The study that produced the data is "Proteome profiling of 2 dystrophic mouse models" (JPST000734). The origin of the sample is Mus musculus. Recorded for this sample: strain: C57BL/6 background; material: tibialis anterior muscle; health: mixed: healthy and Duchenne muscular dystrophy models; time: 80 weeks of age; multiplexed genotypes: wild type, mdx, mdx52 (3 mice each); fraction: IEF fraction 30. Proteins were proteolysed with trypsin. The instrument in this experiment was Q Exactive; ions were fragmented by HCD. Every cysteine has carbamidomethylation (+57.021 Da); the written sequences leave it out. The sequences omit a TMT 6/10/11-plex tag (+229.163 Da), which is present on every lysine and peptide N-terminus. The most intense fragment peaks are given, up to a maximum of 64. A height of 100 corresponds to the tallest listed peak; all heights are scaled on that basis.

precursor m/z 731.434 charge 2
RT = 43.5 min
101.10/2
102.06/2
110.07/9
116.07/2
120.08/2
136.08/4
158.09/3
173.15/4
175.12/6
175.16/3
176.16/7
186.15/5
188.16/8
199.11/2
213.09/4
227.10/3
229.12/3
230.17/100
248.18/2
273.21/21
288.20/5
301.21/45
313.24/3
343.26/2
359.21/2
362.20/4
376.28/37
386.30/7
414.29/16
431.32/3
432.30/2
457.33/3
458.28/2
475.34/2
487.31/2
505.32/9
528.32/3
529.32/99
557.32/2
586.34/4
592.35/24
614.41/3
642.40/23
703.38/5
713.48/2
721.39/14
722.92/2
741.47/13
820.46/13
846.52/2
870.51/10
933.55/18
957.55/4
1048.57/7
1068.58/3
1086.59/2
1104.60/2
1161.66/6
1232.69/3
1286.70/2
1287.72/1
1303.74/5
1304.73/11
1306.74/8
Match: ALDIVESEK
Match probability: 99%
Alternatives: none in contention
Chemical formula: C59[13C]8H114N12[15N]2O21; Theoretical neutral mass: 1460.8492 Da; Intensity explained: 78%; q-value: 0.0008; From protein: Exportin-5 (Xpo5, Q924C1); Protein positions: 802-810; Species: Mus musculus; Residues whose order the peaks leave open: none
Assignments: y1 (376.28), y2 (505.32), y3 (592.35), y4 (721.39), y5 (820.46), y6 (933.55), y7 (1048.57), y8 (1161.66), b1 (301.21), b2 (414.29), b3 (529.32), b4 (642.40), b5 (741.47), b6 (870.51), b7 (957.55), b8 (1086.59), y2-H2O (487.31), y4-H2O (703.38), b8-H2O (1068.58), a1 (273.21), a2 (386.30), a4 (614.41), a5 (713.48), precursor-NH3^2 (722.92), int LD (229.12), imm. E (102.06), tag ion (230.17)